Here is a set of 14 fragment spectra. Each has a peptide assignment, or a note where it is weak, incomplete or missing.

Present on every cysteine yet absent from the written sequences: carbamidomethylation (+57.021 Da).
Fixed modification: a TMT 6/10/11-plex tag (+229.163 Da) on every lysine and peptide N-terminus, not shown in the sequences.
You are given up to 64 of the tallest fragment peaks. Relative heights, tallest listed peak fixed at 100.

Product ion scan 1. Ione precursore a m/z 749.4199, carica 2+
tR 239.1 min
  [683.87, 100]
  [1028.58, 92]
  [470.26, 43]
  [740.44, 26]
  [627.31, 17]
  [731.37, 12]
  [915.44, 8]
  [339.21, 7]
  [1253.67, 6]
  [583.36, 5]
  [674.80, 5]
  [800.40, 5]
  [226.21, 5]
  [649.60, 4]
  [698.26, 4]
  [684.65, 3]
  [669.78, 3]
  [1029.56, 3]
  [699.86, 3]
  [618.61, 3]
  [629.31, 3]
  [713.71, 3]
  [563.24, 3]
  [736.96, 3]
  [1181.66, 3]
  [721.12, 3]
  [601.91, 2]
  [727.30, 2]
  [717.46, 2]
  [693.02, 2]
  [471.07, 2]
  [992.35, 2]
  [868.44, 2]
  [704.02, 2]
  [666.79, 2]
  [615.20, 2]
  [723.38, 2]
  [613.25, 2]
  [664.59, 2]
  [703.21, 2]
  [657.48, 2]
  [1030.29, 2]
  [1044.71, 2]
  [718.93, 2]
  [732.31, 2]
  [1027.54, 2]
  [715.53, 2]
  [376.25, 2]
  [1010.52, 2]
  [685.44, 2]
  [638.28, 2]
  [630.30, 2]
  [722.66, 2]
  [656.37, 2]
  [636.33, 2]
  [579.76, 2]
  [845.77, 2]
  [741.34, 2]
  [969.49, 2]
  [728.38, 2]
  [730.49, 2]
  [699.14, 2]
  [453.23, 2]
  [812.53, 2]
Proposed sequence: SPDTGLDLPQLL
Confidence: confident
PTMs: only the fixed ones | Species: Rattus norvegicus
Peak identities: 470.26 [y4], 583.36 [y5], 698.26 [y6], 868.44 [y8], 1181.66 [y11], 800.40 [b6], 915.44 [b7], 1028.58 [b8], 1253.67 [b10], 613.25 [b4-NH3], 740.44 [prec-H2O++], 471.07 [y4 M+1], 699.14 [y6 M+1], 1029.56 [b8 M+1]

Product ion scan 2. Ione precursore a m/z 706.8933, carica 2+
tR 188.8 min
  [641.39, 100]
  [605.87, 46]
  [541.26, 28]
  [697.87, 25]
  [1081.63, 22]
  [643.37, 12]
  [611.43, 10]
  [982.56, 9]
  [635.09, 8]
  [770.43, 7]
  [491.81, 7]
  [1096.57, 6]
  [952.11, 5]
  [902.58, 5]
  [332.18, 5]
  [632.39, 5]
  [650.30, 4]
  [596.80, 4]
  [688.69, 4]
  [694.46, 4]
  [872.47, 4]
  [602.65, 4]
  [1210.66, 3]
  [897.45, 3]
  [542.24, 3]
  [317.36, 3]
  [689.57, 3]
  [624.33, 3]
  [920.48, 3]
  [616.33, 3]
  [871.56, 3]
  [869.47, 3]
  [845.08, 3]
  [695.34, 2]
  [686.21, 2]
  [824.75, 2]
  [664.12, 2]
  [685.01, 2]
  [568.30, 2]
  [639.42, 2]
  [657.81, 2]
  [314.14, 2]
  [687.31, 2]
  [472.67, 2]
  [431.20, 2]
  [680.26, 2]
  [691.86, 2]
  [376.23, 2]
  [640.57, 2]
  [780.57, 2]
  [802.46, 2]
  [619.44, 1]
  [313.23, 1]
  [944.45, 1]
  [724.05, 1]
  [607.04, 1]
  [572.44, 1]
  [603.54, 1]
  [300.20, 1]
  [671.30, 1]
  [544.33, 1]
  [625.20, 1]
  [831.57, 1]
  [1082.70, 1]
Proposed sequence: SPQTPELVEAL
Confidence: confident
PTMs: only the fixed ones
Peak identities: 332.18 [y3], 770.43 [y7], 871.56 [y8], 1096.57 [y10], 643.37 [b4], 869.47 [b6], 982.56 [b7], 1081.63 [b8], 1210.66 [b9], 314.14 [y3-H2O], 697.87 [prec-H2O++], 1082.70 [b8 M+1]

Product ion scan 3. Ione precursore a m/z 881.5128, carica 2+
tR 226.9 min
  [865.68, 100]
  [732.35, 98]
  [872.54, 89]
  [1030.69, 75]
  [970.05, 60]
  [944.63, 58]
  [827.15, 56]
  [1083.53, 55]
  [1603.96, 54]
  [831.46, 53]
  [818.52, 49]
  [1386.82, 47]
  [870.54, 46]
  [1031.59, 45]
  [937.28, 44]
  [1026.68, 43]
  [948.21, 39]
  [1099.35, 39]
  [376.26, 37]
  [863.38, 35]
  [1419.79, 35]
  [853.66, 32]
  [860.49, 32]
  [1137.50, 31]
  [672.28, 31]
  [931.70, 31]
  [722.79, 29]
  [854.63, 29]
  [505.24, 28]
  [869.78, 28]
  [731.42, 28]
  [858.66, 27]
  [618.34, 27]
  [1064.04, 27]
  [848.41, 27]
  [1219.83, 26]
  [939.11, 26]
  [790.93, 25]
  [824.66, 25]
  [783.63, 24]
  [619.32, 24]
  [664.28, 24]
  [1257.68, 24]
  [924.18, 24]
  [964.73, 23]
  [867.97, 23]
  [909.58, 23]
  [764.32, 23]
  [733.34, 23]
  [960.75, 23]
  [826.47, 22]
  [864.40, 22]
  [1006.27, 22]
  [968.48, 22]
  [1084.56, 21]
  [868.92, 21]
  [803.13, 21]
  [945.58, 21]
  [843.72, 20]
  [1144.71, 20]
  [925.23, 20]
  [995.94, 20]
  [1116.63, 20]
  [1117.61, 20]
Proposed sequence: ICNDVLSLLEK
Confidence: confident
PTMs: only the fixed ones | Species: Rattus norvegicus
Peak identities: 376.26 [y1], 505.24 [y2], 618.34 [y3], 731.42 [y4], 818.52 [y5], 931.70 [y6], 1030.69 [y7], 1419.79 [y10], 732.35 [b4], 831.46 [b5], 944.63 [b6], 1144.71 [b8], 1257.68 [b9], 1386.82 [b10], 1116.63 [a8], 872.54 [prec-H2O++], 733.34 [b4 M+1], 945.58 [b6 M+1]

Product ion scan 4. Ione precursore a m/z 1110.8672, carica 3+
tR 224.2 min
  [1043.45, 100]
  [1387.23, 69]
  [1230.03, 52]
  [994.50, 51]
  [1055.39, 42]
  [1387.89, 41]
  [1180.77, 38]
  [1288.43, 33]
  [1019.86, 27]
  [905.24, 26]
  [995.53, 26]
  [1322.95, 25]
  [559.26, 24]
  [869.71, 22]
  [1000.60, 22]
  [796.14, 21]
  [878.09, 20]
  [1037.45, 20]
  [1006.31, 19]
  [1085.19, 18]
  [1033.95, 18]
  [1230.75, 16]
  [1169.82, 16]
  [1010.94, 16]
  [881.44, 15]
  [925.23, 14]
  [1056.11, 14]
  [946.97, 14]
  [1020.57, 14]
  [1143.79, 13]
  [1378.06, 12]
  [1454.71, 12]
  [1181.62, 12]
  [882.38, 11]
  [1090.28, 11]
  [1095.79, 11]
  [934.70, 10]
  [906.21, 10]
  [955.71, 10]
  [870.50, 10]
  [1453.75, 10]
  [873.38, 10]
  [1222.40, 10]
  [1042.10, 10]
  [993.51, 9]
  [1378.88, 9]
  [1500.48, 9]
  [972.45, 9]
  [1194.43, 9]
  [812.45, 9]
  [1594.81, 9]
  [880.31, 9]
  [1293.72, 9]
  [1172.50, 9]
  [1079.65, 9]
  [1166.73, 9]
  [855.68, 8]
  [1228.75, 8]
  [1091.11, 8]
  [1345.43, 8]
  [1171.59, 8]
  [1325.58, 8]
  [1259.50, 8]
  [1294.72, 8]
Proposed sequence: DASSSGFLPSFQHFATQAIHVGQEPEQW
Confidence: confident
PTMs: only the fixed ones | Species: Rattus norvegicus
Peak identities: 559.26 [y4], 873.38 [y7], 972.45 [y8], 1222.40 [y10], 1293.72 [y11], 881.44 [b7], 994.50 [b8], 1325.58 [b11], 1453.75 [b12], 796.14 [b13++], 869.71 [b14++], 905.24 [b15++], 955.71 [b16++], 1019.86 [b17++], 1055.39 [b18++], 1230.03 [b21++], 995.53 [b8 M+1], 1294.72 [y11 M+1]

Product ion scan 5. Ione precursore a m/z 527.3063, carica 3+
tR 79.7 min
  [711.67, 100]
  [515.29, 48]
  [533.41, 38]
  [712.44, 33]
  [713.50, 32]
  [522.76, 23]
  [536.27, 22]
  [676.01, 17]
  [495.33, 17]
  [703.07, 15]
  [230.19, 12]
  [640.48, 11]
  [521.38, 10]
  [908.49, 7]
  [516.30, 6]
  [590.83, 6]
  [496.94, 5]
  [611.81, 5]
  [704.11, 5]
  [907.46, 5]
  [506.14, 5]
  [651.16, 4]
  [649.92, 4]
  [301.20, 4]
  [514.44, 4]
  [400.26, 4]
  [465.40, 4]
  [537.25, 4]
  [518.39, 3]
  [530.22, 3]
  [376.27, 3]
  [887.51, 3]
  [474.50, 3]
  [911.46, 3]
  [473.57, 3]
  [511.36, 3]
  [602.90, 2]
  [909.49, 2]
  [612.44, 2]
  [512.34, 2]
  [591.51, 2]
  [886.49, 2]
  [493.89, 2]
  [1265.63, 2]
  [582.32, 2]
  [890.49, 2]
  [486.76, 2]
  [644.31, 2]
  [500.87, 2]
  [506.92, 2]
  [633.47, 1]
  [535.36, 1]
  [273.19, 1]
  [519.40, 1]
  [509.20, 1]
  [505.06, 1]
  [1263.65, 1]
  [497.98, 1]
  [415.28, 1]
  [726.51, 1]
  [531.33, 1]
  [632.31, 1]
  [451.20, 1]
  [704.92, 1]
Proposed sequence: AVDGKDCK
Confidence: confident
PTMs: only the fixed ones
Peak identities: 376.27 [y1], 536.27 [y2], 651.16 [y3], 533.41 [y5++], 590.83 [y6++], 640.48 [y7++], 301.20 [b1], 400.26 [b2], 515.29 [b3], 465.40 [b5++], 522.76 [b6++], 602.90 [b7++], 911.46 [b5-H2O], 521.38 [prec-H2O+++], 516.30 [b3 M+1], 537.25 [y2 M+1]

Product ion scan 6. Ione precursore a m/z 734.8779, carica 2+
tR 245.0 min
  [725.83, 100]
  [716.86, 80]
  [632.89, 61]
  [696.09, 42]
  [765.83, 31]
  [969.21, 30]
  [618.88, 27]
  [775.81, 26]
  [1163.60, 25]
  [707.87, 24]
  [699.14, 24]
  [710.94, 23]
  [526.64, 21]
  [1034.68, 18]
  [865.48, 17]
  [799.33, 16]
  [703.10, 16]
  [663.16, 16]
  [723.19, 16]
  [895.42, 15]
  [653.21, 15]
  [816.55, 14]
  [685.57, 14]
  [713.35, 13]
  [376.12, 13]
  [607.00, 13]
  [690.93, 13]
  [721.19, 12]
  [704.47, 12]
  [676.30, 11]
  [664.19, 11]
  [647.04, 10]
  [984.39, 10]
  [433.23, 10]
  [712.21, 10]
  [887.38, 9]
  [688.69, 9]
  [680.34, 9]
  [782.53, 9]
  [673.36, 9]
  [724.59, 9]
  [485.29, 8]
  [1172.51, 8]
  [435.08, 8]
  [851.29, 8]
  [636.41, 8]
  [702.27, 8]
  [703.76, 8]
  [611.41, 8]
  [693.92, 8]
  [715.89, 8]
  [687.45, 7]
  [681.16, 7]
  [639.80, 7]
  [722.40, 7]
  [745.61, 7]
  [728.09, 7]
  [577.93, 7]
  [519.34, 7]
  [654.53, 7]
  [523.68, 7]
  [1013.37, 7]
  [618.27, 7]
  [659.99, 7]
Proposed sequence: GSSLIEAFETW
Confidence: likely
Peak identities: 435.08 [y3], 653.21 [y5], 782.53 [y6], 895.42 [y7], 687.45 [b5], 816.55 [b6], 887.38 [b7], 1034.68 [b8], 1163.60 [b9], 433.23 [a3], 725.83 [prec-H2O++]

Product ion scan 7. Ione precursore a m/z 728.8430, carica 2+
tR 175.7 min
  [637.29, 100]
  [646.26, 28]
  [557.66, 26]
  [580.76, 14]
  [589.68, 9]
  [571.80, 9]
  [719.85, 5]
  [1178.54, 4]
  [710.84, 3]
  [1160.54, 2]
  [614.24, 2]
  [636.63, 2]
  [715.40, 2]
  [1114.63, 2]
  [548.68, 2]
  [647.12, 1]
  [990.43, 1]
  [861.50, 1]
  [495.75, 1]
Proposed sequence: MEGNAEESTLF
Confidence: probable
PTMs: only the fixed ones | Species: Rattus norvegicus
Peak identities: 861.50 [b6], 990.43 [b7], 1178.54 [b9], 1160.54 [b9-H2O], 719.85 [prec-H2O++]

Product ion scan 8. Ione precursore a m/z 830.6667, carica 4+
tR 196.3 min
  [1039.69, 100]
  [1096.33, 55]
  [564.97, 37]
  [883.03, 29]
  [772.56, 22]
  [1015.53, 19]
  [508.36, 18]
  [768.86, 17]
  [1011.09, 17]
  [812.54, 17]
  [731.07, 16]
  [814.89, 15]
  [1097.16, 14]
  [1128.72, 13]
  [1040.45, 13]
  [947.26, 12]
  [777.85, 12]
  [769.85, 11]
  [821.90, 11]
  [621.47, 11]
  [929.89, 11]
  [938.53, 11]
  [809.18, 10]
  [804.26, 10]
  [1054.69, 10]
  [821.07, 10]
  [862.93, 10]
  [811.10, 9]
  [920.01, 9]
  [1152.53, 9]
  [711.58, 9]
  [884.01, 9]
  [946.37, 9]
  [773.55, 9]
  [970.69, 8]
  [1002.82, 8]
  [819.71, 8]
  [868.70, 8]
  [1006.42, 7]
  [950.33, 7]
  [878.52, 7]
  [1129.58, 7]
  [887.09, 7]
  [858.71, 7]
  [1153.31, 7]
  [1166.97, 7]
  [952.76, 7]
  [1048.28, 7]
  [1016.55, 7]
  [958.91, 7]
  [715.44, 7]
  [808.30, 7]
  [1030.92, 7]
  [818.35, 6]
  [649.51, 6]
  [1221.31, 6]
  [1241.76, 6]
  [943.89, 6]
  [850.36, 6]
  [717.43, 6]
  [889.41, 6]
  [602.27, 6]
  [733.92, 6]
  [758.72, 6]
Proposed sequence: LQETAGWLLGQQLDDGSFHDPCPVIHR isolated at M+1
Confidence: probable
PTMs: only the fixed ones
Peak identities: 621.47 [y5], 878.52 [y7], 711.58 [y12++], 947.26 [y16++], 1011.09 [y17++], 1039.69 [y18++], 1096.33 [y19++], 1152.53 [y20++], 772.56 [b5], 1015.53 [b7], 1128.72 [b8], 564.97 [b8++], 1241.76 [b9], 1221.31 [b20++], 812.54 [b6-NH3], 768.86 [y13++ or y20+++], 883.03 [y15++ or b14-H2O++], 773.55 [b5 M+1], 1016.55 [b7 M+1], 1129.58 [b8 M+1]

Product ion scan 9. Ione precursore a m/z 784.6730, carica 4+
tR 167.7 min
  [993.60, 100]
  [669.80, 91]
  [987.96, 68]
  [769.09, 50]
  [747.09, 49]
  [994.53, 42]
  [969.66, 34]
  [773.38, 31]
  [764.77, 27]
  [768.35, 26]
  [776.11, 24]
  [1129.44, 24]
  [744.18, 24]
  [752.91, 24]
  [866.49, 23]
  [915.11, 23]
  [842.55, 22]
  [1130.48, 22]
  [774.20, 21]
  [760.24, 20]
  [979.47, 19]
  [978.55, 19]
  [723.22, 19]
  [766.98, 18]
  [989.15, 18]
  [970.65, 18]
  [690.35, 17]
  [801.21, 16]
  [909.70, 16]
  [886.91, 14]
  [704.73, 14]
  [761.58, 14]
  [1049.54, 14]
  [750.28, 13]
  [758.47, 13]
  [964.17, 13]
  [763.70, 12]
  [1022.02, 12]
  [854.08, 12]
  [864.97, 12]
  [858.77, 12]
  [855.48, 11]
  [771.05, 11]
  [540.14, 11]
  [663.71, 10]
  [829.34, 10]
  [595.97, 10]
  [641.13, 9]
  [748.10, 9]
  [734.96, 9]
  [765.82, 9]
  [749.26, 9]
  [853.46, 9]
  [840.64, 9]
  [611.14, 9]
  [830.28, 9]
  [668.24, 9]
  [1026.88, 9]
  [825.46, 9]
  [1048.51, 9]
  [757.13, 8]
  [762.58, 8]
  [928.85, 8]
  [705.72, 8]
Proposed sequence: YFAGWCDKIQGATIPINQARPNR isolated at M+1
Confidence: probable
PTMs: only the fixed ones
Peak identities: 855.48 [y7], 704.73 [y13++], 768.35 [y14++], 669.80 [y16+++], 668.24 [b4], 1129.44 [b7], 987.96 [b22+++], 1130.48 [b7 M+1]

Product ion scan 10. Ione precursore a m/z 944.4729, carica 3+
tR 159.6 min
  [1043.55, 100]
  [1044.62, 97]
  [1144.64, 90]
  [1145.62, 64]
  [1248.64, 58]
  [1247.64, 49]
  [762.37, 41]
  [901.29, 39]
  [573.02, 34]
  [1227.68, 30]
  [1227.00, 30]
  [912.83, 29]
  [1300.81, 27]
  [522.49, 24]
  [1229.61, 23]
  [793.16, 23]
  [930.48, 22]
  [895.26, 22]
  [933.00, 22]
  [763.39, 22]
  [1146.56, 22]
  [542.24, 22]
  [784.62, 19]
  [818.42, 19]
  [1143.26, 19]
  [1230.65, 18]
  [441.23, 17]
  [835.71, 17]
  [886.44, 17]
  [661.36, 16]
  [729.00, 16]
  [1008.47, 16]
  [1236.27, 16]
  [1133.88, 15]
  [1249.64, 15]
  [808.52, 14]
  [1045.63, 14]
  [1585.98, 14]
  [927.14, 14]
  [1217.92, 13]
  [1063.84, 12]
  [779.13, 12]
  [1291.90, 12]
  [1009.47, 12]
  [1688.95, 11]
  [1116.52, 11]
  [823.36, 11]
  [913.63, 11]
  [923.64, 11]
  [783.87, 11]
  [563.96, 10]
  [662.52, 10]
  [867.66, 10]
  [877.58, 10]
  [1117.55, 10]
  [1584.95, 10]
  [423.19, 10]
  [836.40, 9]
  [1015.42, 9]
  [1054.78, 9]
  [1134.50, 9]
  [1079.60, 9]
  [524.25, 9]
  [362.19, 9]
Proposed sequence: DSTQTPAITPQSQPAATNSSASVETL
Confidence: probable
PTMs: only the fixed ones | Species: Rattus norvegicus
Peak identities: 362.19 [y3], 1008.47 [y10], 1079.60 [y11], 1247.64 [y13], 661.36 [b4], 762.37 [b5], 930.48 [b7], 1043.55 [b8], 1144.64 [b9], 573.02 [b9++], 729.00 [b12++], 1584.95 [b13], 793.16 [b13++], 1063.84 [b19++], 1229.61 [y13-H2O], 783.87 [b13-H2O++], 763.39 [b5 M+1], 1009.47 [y10 M+1], 1145.62 [b9 M+1], 1230.65 [y13-H2O M+1]

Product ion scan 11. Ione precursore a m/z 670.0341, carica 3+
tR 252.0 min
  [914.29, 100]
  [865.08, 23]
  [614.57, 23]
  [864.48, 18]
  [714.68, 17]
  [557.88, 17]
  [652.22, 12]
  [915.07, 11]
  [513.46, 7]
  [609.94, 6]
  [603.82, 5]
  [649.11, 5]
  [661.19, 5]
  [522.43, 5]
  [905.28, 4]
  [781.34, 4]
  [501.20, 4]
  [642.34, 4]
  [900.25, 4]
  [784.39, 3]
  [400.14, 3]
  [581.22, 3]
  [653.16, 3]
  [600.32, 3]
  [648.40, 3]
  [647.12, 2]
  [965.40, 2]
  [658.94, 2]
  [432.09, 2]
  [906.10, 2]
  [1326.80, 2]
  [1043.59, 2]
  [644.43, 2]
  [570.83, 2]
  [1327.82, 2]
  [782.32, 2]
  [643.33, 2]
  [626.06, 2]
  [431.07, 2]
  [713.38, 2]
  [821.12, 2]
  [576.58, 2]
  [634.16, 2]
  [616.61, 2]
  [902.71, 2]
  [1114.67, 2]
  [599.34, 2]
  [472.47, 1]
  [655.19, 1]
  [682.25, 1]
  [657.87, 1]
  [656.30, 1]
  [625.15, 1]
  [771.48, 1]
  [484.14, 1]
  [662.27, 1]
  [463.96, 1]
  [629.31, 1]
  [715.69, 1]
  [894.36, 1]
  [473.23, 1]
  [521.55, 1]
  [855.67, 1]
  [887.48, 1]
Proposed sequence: WISLNTVALVTDNAVY
Confidence: probable
PTMs: only the fixed ones | Species: Rattus norvegicus
Peak identities: 581.22 [y5], 781.34 [y7], 965.40 [y9], 1043.59 [b7], 557.88 [b8++], 614.57 [b9++], 1326.80 [b10], 714.68 [b11++], 864.48 [b14++], 914.29 [b15++], 501.20 [a2], 782.32 [y7 M+1], 1327.82 [b10 M+1]

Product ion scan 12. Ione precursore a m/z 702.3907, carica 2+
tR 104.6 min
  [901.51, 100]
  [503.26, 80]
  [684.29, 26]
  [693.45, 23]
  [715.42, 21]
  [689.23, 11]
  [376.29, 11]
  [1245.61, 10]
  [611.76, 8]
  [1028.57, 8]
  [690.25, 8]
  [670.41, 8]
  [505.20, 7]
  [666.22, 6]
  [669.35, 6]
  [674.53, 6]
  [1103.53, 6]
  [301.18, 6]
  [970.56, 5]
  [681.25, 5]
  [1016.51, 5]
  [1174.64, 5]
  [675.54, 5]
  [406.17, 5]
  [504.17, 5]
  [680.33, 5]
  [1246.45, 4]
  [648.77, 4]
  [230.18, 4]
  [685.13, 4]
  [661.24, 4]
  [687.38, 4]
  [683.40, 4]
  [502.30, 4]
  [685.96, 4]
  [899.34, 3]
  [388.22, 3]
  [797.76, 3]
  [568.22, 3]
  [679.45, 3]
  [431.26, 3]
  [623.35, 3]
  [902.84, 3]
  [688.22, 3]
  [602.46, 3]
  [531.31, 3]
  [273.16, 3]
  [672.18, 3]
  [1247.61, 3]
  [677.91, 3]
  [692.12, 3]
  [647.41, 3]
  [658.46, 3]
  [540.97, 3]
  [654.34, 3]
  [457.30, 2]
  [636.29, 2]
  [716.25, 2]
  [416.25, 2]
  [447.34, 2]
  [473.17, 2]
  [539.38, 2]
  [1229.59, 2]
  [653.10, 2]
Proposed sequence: ASN[Deamidated]GEPLEK
Confidence: confident
PTMs: deamidation on N3 | Species: Rattus norvegicus
Peak identities: 376.29 [y1], 505.20 [y2], 715.42 [y4], 901.51 [y6], 1016.51 [y7], 1103.53 [y8], 301.18 [b1], 388.22 [b2], 503.26 [b3], 689.23 [b5], 1028.57 [b8], 672.18 [b5-NH3], 273.16 [a1], 693.45 [prec-H2O++], 504.17 [b3 M+1], 716.25 [y4 M+1]

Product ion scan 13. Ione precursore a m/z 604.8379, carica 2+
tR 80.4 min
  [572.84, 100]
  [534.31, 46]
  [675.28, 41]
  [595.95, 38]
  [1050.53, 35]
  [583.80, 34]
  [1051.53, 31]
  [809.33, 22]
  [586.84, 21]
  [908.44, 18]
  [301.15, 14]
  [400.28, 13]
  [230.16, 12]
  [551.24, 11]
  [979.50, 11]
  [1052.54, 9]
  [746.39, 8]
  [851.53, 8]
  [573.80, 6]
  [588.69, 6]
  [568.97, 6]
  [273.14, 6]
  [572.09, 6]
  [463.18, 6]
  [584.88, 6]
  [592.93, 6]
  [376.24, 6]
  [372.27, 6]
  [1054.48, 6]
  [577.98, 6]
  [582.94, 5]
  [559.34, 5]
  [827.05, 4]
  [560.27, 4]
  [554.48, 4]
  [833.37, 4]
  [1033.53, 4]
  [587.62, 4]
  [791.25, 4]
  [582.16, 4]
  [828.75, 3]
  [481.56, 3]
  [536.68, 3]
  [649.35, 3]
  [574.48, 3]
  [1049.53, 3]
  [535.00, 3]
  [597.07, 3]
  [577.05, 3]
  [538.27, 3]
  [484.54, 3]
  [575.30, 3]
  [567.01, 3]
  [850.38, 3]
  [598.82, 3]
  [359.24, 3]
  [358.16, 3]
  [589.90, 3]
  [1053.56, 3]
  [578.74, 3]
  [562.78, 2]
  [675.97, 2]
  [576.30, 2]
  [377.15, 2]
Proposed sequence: AVCDASK
Confidence: confident
PTMs: only the fixed ones | Species: Rattus norvegicus
Peak identities: 376.24 [y1], 463.18 [y2], 534.31 [y3], 649.35 [y4], 809.33 [y5], 908.44 [y6], 301.15 [b1], 400.28 [b2], 560.27 [b3], 675.28 [b4], 746.39 [b5], 833.37 [b6], 359.24 [y1-NH3], 273.14 [a1], 372.27 [a2], 595.95 [prec-H2O++], 377.15 [y1 M+1]

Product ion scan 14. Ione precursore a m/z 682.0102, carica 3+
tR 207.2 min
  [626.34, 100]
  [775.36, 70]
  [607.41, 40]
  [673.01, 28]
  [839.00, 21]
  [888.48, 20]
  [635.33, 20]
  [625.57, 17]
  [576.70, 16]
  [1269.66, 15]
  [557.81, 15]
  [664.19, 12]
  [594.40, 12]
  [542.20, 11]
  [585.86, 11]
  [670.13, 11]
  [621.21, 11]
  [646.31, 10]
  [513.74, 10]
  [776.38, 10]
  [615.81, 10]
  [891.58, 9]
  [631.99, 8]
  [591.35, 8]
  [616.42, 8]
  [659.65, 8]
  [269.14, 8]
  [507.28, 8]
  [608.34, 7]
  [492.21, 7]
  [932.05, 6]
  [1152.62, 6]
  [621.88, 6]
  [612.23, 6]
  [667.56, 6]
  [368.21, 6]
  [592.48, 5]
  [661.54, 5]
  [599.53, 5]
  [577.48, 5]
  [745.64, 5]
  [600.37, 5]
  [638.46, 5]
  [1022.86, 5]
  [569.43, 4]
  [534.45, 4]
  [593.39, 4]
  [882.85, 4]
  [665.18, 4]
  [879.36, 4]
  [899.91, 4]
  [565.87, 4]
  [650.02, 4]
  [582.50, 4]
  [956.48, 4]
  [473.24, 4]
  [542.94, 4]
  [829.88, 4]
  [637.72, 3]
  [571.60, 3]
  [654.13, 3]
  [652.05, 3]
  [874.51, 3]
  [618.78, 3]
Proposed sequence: DFPGPPGEGSVPGPGVVSY
Confidence: probable
PTMs: only the fixed ones | Species: Rattus norvegicus
Peak identities: 269.14 [y2], 368.21 [y3], 621.21 [y6], 775.36 [y8], 874.51 [y9], 492.21 [b2], 646.31 [b4], 513.74 [b8++], 542.20 [b9++], 585.86 [b10++], 1269.66 [b11], 635.33 [b11++], 839.00 [b16++], 888.48 [b17++], 932.05 [b18++], 1152.62 [b10-H2O], 576.70 [b10-H2O++], 626.34 [b11-H2O++], 776.38 [y8 M+1]

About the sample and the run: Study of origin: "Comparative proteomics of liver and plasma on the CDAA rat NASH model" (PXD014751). The material is from Rattus norvegicus. Recorded for this sample: strain: Han Wistar (RjHan:WI); time: 12 weeks on diet; diet: CDAA and CSAA animals mixed in one TMT plex. Digested with trypsin. Measured on Orbitrap Fusion Lumos (CID). Fragment m/z values are accurate only to about 0.5.